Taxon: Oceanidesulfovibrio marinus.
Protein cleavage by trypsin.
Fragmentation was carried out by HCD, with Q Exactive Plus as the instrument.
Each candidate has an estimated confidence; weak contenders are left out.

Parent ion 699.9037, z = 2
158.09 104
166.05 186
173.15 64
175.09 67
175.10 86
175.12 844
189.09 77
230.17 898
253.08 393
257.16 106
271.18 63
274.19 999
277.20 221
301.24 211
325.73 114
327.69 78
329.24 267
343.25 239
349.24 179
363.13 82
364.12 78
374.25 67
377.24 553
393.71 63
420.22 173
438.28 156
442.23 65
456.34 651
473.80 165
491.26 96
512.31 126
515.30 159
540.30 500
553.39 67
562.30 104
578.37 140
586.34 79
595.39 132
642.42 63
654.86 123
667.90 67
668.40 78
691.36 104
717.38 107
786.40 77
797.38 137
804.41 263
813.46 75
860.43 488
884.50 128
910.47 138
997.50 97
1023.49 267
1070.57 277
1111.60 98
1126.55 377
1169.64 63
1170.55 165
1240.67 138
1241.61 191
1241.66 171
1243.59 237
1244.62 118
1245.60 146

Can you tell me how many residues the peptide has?
11 residues in total.

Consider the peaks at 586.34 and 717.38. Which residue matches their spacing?
Between the peaks lies a gap of 131.04, matching methionine (M), for which the residue mass is 131.04.

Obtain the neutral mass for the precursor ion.
First m/z − 1.00728, then × 2: 1397.793 Da.

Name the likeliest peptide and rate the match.
1. (tmt)-VGEAMSPPLIR, probability 0.99

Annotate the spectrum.
158.09 y1-NH3; 175.12 y1; 230.17 intact tag; 271.18 y2-NH3; 301.24 a1; 329.24 b1; 515.30 b3; 578.37 y5-NH3; 586.34 b4; 595.39 y5; 717.38 b5; 786.40 b6-H2O; 804.41 b6; 813.46 y7; 884.50 y8; 1070.57 y10; 1111.60 b9
Looks chimeric with: (tmt)-FYPC(cam)ISEVR/2 at m/z 700.37, with 274.19 y2; 540.30 b2; 797.38 b4; 860.43 y7; 910.47 b5; 997.50 b6; 1023.49 y8; 1126.55 b7